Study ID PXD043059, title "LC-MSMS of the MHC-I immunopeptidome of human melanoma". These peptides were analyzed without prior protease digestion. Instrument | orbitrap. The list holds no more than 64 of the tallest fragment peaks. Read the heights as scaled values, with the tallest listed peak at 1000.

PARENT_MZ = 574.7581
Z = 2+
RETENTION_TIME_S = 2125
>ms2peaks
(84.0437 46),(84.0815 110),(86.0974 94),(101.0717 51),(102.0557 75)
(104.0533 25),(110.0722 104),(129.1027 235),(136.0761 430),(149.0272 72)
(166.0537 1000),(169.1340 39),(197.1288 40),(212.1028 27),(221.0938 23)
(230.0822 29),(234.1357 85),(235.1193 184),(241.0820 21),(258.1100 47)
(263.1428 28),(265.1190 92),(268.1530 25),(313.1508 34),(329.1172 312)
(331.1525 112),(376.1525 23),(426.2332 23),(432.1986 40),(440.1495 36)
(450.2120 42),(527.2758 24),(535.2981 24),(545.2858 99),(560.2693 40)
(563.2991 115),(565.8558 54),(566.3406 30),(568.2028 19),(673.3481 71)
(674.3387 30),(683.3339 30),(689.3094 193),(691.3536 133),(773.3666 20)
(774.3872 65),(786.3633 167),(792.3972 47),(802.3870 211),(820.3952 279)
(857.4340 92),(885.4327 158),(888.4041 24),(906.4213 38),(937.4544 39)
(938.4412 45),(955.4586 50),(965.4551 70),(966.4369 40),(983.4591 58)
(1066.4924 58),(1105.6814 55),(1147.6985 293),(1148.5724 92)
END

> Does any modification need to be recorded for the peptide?
Yes, namely oxidation on M9.

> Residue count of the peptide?
The peptide has 9 residues.

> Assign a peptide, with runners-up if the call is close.
HPNTIQEYM[+15.9949]
Reliability: almost certain

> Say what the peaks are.
imm. E-H2O (84.0437), imm. L/I (86.0974), imm. Q (101.0717), imm. E (102.0557), imm. M (104.0533), imm. H (110.0722), imm. Y (136.0761), y1 (166.0537), internal PN (212.1028), b2 (235.1193), internal QE (258.1100), y2-CH4SO (265.1190), internal PNT (313.1508), y2 (329.1172), b3-H2O (331.1525), internal PNTI (426.2332), b4-H2O (432.1986), y3-H2O (440.1495), b4 (450.2120), a5 (535.2981), b5-H2O (545.2858), b5 (563.2991), y4-H2O (568.2028), b6-H2O (673.3481), internal PNTIQE (683.3339), b6 (691.3536), a7 (792.3972), b7-H2O (802.3870), b7 (820.3952), a8 (955.4586), b8-H2O (965.4551), b8-NH3 (966.4369), b8 (983.4591)

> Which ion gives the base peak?
Ion: y1. m/z: 166.0537. Corresponds to the last residue (M), charge 1+.

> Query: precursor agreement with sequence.
With a calculated m/z of 574.7557, the error comes to +4.2 ppm.

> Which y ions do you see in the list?
y1 and y2.

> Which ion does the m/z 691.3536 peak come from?
The m/z 691.3536 peak is b6, meaning the first 6 residues (HPNTIQ), charge 1+.